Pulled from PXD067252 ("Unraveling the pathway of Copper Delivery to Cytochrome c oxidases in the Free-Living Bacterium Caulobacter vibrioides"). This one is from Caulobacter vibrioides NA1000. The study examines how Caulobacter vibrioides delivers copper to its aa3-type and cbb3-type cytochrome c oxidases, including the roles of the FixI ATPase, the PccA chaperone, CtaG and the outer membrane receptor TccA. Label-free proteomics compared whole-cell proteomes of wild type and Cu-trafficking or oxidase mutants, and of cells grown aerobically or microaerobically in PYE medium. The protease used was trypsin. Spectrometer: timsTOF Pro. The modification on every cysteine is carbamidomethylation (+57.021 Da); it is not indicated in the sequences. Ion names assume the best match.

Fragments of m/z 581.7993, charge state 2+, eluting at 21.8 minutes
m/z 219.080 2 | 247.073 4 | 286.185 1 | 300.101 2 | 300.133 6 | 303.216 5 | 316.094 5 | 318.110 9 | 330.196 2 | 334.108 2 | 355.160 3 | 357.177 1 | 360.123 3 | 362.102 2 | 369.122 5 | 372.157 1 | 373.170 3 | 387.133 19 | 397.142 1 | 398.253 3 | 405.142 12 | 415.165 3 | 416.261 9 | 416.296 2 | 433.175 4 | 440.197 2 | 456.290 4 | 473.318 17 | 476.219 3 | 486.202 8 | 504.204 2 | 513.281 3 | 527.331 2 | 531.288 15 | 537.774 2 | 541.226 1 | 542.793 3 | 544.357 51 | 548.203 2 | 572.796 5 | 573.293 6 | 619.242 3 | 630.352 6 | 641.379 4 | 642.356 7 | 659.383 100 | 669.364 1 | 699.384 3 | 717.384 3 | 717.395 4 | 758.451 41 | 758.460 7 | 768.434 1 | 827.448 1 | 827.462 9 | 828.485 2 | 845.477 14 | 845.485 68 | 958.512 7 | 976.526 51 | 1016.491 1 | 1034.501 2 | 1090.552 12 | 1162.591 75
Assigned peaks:
303.216: y2 +RK
416.296: y3 +L
473.318: y4 +G
544.357: y5 +A
659.383: y6 +D
330.196: y6++
758.451: y7 +V
845.485: y8 +S
976.526: y9 +M
318.110: b3 +ADM
405.142: b4 +S
504.204: b5 +V
619.242: b6 +D
1016.491: b10
286.185: y2-NH3
456.290: y4-NH3
527.331: y5-NH3
641.379: y6-H2O
642.356: y6-NH3
827.462: y8-H2O
958.512: y9-H2O
537.774: y10-NH3++
300.101: b3-H2O
387.133: b4-H2O
486.202: b5-H2O
476.219: a5
572.796: precursor-H2O++
573.293: precursor-NH3++
1162.591: precursor
219.080: int(MS)
247.073: int(DM)
316.094: int(DMS-H2O)
334.108: int(DMS)
357.177: int(DAGL)
373.170: int(SVDA)
398.253: int(AGLR)
433.175: int(DMSV)
Proposed sequence: ADMSVDAGLRK
Confidence in the match: 0.99
Elemental formula: C47H83N15O17S; Precursor mass error: +2.4 ppm; Backbone bonds with an ion: 9 of 10; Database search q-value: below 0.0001; Protein match: Uncharacterized protein CC_3663 (CC_3663, Q9A2A3); Location: 17-27; Organism: Caulobacter vibrioides; Residues the ladder does not order: A1-D2